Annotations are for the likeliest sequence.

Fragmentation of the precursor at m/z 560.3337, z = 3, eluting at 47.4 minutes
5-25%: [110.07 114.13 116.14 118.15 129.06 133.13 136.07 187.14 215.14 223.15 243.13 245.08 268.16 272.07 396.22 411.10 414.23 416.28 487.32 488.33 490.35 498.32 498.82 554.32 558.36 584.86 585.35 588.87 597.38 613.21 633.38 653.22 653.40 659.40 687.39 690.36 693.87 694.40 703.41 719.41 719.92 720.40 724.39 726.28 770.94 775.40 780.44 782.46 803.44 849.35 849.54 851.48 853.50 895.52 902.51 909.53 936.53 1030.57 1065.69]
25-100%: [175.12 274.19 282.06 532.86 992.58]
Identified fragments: 175.12 y1; 274.19 y2; 584.86 y10 2+; 633.38 y11 2+; 414.23 b3; 780.44 b7; 703.41 b12 2+; 396.22 b3-H2O; 694.40 b12-H2O 2+; 554.32 precursor-H2O 3+
Best match: EQK[+28.0313]PPATQLLK[+28.0313]DVR
Posterior probability: 30%

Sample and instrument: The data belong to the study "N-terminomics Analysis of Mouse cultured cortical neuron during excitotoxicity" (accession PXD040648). In terms of species, the sample is from Mus musculus. Experimental condition: strain: C57BL/6; material: primary cortical neurons (embryonic, 7 days in vitro); medium: neurobasal medium with B27; extract: N-terminal peptide enrichment (TAILS); fraction: fraction 2. The proteins were cleaved with trypsin. Recorded with HCD fragmentation (instrument: LTQ Orbitrap).